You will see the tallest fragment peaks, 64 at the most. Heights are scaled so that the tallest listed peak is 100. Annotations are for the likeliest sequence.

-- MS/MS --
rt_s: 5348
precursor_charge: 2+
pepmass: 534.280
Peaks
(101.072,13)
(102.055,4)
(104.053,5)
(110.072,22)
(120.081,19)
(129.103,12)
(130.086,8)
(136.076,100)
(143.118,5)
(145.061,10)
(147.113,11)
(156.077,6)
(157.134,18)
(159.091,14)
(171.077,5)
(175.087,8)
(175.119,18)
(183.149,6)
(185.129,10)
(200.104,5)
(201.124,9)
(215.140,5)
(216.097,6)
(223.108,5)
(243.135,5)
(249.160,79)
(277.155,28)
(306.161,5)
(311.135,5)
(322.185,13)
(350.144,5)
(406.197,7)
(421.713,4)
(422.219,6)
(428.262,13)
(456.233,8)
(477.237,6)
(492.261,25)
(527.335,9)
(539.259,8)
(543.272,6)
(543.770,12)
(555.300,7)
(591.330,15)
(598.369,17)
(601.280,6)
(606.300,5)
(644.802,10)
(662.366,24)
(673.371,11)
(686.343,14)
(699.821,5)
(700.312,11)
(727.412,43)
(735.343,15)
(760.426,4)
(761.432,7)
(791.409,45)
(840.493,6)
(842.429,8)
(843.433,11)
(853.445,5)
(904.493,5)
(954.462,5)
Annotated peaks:
immonium E	102.055
immonium M	104.053
immonium Y	136.076
y1	175.119
internal-LE-CO	215.140
internal-LE	243.135
a2	249.160
b2	277.155
b3	406.197
y4-CH4SO	428.262
b4	477.237
y4	492.261
y5	591.330
y6-CH4SO	598.369
y6	662.366
y7-CH4SO	727.412
y7	791.409
y8-CH4SO	840.493
y8	904.493
Possible identities:
* YLEAVGM(ox)LR [99%]
Calculated monoisotopic mass: 1066.5481 Da | Explained intensity: 53% | Order not fixed by the main ion series: G6-L8

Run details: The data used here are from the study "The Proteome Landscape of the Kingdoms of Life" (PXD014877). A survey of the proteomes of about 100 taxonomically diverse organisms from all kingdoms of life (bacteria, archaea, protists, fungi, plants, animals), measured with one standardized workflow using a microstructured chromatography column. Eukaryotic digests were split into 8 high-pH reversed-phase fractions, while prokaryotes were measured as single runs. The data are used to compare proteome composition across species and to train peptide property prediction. Sample conditions: organism: Gallus gallus; fraction: high-pH fraction 7. Proteolytic enzyme: trypsin. Precursors were fragmented using HCD; instrument: Q Exactive.